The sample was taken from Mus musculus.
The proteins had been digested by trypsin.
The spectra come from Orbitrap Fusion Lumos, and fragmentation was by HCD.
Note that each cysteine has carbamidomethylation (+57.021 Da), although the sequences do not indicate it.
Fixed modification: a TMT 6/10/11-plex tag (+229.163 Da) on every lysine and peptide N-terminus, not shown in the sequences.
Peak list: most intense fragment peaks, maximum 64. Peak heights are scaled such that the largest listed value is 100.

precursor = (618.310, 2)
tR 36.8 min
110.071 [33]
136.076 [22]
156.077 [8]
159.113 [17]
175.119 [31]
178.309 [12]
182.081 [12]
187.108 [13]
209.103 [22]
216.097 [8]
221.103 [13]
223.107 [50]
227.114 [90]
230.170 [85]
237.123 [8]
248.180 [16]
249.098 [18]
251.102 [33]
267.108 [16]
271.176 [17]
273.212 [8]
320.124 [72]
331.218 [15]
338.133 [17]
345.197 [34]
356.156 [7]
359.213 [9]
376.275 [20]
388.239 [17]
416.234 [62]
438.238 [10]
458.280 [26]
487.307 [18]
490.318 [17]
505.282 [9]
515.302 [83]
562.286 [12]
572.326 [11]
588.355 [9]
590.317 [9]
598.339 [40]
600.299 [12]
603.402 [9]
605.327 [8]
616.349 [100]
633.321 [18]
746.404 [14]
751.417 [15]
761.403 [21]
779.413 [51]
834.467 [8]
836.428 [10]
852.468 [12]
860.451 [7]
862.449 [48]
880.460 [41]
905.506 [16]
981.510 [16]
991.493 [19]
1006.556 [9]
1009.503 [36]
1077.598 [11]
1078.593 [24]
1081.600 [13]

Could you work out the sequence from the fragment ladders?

The precursor's neutral mass is 1234.605 Da, given m/z 618.310 and charge 2+.

Series: b; read from: N-terminus; start: a proton (1.007):
b1 345.197: +344.190 = D with the terminal +229.16
b2 416.234: +71.037 = A
b3 515.302: +99.068 = V
b4 616.349: +101.047 = T
b5 779.413: +163.064 = Y
b6 880.460: +101.047 = T
b7 1009.503: +129.043 = E
From the final b ion to the whole peptide (MH+ minus water): 208.10 = possibly A + H (order not shown)

Combined: DAVTYTE[208.10 Da]. These steps give only the mass of each gap.

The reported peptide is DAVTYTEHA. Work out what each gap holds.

208.10: HA, 208.096 by calculation
Peptide mass: 1234.603 Da (calculated).

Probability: 0.99
What each peak is: [(110.071, "Imm-H"), (136.076, "Imm-Y"), (209.103, "y2-H2O"), (227.114, "y2"), (230.170, "tag ion"), (249.098, "internal-EH-H2O"), (267.108, "internal-EH"), (345.197, "b1"), (356.156, "y3"), (388.239, "a2"), (416.234, "b2"), (487.307, "a3"), (515.302, "b3"), (588.355, "a4"), (598.339, "b4-H2O"), (616.349, "b4"), (751.417, "a5"), (761.403, "b5-H2O"), (779.413, "b5"), (852.468, "a6"), (862.449, "b6-H2O"), (880.460, "b6"), (981.510, "a7"), (991.493, "b7-H2O"), (1009.503, "b7")]